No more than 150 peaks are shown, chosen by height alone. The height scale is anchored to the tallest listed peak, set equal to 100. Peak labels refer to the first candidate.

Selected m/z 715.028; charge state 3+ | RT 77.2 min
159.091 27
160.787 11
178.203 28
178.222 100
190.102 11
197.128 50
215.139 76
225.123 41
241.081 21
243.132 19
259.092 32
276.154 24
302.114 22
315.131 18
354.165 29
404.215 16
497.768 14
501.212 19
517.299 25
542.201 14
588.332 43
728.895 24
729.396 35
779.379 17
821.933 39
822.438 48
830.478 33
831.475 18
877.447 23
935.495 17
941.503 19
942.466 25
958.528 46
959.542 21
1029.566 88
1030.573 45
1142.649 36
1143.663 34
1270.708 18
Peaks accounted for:
  276.154 y2 +EK
  404.215 y3 +Q
  517.299 y4 +L
  588.332 y5 +A
  830.478 y6 +K[+114.0429]
  958.528 y7 +Q
  1029.566 y8 +A
  1142.649 y9 +L
  1270.708 y10 +Q
  728.895 y12++ +DA
  821.933 y13++ +W
  243.132 b2 +EL
  501.212 b4 +EE
  941.503 y7-NH3
  877.447 y14-H2O++
  942.466 y15-NH3++
  225.123 b2-H2O
  354.165 b3-H2O
  215.139 a2
  241.081 internal EE-H2O
  259.092 internal EE
  302.114 internal WD
  315.131 internal DAQ
  159.091 imm. W
  729.396 y12++ M+1
  822.438 y13++ M+1
  831.475 y6 M+1
  1030.573 y8 M+1
Leading candidate: ELEEWDAQLAQK[+114.0429]ALQEK (0.99)
Mods: a diglycine remnant of ubiquitin on K12 | Calculated mass: 2142.0593 Da | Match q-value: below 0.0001 | Protein match: Ubiquitin carboxyl-terminal hydrolase 25 (USP25, Q9UHP3) | Residues the ladder does not order: E1-L2, D6-A7, E16-K17

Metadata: The sample derives from Homo sapiens. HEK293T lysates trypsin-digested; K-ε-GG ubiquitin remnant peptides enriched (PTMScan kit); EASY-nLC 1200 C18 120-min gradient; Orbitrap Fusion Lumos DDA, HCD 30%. Proteolysis was carried out with trypsin. The fragmentation method was HCD, and the measurements were made on Orbitrap Fusion Lumos.